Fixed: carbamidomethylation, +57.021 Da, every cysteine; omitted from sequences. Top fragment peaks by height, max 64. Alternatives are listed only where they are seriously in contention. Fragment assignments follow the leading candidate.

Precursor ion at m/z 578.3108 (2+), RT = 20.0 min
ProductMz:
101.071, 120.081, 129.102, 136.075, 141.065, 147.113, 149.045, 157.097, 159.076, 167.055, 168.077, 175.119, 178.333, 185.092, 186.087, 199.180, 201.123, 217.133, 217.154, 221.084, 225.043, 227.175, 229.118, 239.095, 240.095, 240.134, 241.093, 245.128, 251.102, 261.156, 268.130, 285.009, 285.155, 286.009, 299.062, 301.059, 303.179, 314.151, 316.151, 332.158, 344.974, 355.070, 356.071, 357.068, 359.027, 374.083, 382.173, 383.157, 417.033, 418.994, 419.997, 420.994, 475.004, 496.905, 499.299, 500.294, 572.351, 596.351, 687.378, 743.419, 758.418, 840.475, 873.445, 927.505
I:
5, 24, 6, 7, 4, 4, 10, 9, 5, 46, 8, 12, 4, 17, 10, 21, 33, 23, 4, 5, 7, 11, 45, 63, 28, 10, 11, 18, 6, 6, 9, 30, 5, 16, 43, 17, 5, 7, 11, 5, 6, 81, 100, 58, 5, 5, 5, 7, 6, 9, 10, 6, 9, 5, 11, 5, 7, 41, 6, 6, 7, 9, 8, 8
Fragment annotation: y1 +R at 175.119, y2 +Q at 303.179, y4 +PV at 499.299, y5 +P at 596.351, y6 +F at 743.419, y7 +P at 840.475, y8 +S at 927.505, b2 +VE at 229.118, b3 +S at 316.151, a2 at 201.123, immonium Q at 101.071, immonium F at 120.081
Sequence: VESPFPPVQR (99%)
PTMs: none | Error: -1.2 ppm | Backbone bonds with an ion: 7 of 9 | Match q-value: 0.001 | Observed mass: 1154.607 Da

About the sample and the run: The material is from Xenopus laevis. Conditions of this sample: material: egg extract replicating chromatin; fraction: band 04. Digest: trypsin. The experiment used Orbitrap Fusion Lumos as its mass spectrometer.